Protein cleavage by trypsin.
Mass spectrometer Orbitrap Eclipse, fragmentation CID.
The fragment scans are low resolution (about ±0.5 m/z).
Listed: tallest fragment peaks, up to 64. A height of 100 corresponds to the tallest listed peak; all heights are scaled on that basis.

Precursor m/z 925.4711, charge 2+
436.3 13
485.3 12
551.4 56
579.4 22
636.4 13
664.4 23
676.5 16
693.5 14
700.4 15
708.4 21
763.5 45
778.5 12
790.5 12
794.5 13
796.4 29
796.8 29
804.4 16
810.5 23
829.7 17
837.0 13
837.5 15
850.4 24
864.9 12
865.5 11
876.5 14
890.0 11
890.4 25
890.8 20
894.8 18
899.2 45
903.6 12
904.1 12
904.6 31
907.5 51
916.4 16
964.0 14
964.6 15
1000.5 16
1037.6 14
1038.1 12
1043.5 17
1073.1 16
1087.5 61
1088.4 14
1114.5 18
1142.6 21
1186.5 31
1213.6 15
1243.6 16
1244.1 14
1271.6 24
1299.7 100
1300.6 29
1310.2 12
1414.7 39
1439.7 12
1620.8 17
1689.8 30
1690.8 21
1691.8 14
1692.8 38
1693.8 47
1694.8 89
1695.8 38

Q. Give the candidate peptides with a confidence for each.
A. [TMTpro]-MDLVSYEESVFAR [0.99]

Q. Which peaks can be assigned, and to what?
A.
y(5): 579.4
y(6): 708.4
y(7): 837.5
y(8): 1000.5
y(9): 1087.5
y(10): 1186.5
y(11): 1299.7
y(12): 1414.7
b(1): 436.3
b(2): 551.4
b(3): 664.4
b(4): 763.5
b(5): 850.4
b(7): 1142.6
b(8): 1271.6
b(10)-18: 1439.7
a(3): 636.4
a(8): 1243.6
parent-18(2+): 916.4
y(9) iso1: 1088.4
y(11) iso1: 1300.6

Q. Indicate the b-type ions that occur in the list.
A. b1, b2, b3, b4, b5, b7 and b8.